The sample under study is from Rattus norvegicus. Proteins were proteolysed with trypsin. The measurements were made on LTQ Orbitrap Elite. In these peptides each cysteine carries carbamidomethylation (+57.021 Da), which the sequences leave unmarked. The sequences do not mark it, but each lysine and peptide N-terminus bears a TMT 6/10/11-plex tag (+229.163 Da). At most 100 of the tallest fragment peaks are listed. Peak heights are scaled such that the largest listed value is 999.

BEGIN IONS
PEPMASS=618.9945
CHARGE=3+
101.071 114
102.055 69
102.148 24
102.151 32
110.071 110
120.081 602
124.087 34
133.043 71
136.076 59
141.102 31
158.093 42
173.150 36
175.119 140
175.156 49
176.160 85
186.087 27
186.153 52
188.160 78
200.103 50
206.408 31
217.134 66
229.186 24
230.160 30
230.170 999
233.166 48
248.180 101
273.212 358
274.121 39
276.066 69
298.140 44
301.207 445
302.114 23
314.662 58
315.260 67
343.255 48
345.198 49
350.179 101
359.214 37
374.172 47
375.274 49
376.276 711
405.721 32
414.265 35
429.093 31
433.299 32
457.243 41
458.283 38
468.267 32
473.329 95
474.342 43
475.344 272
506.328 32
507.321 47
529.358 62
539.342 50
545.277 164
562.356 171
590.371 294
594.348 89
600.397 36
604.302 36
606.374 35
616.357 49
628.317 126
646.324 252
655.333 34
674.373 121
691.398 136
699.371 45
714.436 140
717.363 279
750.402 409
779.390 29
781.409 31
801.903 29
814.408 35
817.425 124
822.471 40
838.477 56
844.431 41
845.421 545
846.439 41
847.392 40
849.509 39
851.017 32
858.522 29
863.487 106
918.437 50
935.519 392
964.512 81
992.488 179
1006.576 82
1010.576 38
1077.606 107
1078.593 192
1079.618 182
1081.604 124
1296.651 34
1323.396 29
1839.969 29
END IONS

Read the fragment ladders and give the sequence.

The precursor ion (m/z 618.9945, charge 3+) has a neutral mass of 1853.962 Da.

y series | from C-terminus | start H2O + H+ (19.018):
y1 376.276: +357.258 = K(+229.16)
y2 475.344: +99.068 = V
y3 590.371: +115.027 = D
y4 750.402: +160.031 = C(+57.02)
y5 863.487: +113.085 = L/I
From the last y ion to the whole peptide (MH+): 991.48 = a gap that this step does not resolve

b series read N-terminus first; origin at a proton (1.007):
b1 359.214: +358.207 = E with the terminal +229.16
b? 545.277: +186.063 = a gap that could be W, or A + D, or E + G
b? 646.324: +101.047 = T
b? 717.363: +71.039 = A
b? 845.421: +128.058 = Q
b? 992.488: +147.067 = F

That gives E[gap 186.063]TAQFLCDVK; these steps do not settle the rest. L stands for leucine or isoleucine, which have the same mass.

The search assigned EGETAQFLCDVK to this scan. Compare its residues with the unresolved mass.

- GE: calculated 186.064, observed 186.063
The peptide's calculated mass is 1853.960 Da.

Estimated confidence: high
Ions assigned:
376.28  y1
475.34  y2
590.37  y3
750.40  y4
863.49  y5
359.21  b1
545.28  b3
646.32  b4
717.36  b5
845.42  b6
992.49  b7
628.32  b4-H2O
817.43  a6
101.07  imm(Q)
102.06  imm(E)
120.08  imm(F)
133.04  imm(C(cam))
230.17  cleaved tag